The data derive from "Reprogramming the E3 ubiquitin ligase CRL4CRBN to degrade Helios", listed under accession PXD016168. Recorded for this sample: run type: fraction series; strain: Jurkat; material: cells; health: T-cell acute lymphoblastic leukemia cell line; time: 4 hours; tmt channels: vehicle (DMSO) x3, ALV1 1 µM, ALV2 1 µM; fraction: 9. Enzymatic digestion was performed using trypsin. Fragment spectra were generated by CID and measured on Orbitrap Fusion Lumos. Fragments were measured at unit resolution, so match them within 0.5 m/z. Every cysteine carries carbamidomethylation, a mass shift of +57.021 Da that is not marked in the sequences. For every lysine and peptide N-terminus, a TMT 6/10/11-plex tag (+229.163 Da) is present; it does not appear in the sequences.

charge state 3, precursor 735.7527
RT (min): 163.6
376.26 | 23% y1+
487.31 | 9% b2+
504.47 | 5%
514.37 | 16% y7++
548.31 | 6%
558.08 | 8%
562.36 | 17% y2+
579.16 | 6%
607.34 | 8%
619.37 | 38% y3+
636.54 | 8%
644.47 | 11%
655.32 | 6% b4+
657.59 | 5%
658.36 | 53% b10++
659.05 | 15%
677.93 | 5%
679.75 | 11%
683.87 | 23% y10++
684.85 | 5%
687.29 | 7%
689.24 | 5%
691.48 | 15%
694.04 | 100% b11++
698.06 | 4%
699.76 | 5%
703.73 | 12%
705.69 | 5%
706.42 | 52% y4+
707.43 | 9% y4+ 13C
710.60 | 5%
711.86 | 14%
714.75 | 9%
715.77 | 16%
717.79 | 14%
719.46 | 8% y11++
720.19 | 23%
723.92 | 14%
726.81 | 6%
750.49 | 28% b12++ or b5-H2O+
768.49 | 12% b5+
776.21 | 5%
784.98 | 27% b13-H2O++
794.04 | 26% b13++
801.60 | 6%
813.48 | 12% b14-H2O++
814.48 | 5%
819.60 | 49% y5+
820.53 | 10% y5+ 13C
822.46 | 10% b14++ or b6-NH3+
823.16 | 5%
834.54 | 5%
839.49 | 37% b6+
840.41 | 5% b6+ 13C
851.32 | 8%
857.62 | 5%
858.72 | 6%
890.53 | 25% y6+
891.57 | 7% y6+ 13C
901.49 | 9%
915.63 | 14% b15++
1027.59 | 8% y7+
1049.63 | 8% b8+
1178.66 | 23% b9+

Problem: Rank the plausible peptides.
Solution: EQPAIAPIEHALSGWK - near certain